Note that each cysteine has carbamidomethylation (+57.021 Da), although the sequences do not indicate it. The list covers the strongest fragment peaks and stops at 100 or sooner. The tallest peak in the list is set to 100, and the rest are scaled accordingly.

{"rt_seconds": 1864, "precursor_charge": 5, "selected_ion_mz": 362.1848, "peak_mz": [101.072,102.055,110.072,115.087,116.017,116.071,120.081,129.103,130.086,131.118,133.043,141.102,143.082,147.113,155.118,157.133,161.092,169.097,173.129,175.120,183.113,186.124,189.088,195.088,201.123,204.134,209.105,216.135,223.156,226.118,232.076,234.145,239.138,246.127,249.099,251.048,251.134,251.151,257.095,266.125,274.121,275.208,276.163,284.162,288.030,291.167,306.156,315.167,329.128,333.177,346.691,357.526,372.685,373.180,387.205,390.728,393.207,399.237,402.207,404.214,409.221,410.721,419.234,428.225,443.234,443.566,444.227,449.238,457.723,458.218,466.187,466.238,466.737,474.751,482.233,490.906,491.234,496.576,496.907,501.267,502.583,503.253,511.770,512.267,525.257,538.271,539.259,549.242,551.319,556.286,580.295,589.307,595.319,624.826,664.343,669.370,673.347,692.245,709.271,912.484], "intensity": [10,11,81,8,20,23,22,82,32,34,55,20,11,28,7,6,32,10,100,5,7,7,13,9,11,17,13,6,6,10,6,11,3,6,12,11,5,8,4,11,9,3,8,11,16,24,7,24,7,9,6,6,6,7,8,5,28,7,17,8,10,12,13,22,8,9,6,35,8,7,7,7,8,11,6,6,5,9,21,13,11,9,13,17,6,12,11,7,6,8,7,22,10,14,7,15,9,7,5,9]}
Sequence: TSLCPAHQDKLQHGSK (99%)
PTMs: only the fixed ones; Chemical formula: C75H123N25O25S; Matched intensity: 47%; Bond coverage: 13 of 15; Protein's organism: Homo sapiens; Measured neutral mass: 1805.888 Da; Residues whose order the peaks leave open: T1-S2, H7-Q8
Peak assignments: {"y1": 147.113, "y2": 234.145, "y3": 291.167, "y4": 428.225, "y5": 556.286, "y6": 669.370, "y7^2": 399.237, "y8": 912.484, "y10^2": 589.307, "y10^3": 393.207, "y11^2": 624.826, "y12^2": 673.347, "y12^3": 449.238, "y13^3": 502.583, "b2": 189.088, "b14^3": 525.257, "y1-H2O": 129.103, "y1-NH3": 130.086, "y2-H2O": 216.135, "y5-H2O": 538.271, "y5-NH3": 539.259, "y9-H2O^2": 511.770, "y9-NH3^2": 512.267, "y12-H2O^2": 664.343, "b3-H2O": 284.162, "a2": 161.092, "internal PAH": 306.156, "internal CPA": 329.128, "internal CPAH": 466.187, "internal PAHQD": 549.242, "Imm-Q": 101.072, "Imm-H": 110.072, "Imm-C(cam)": 133.043}

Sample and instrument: Sampled organism(s): Homo sapiens. Sample conditions: material: ejaculated spermatozoa. Fragmentation by HCD.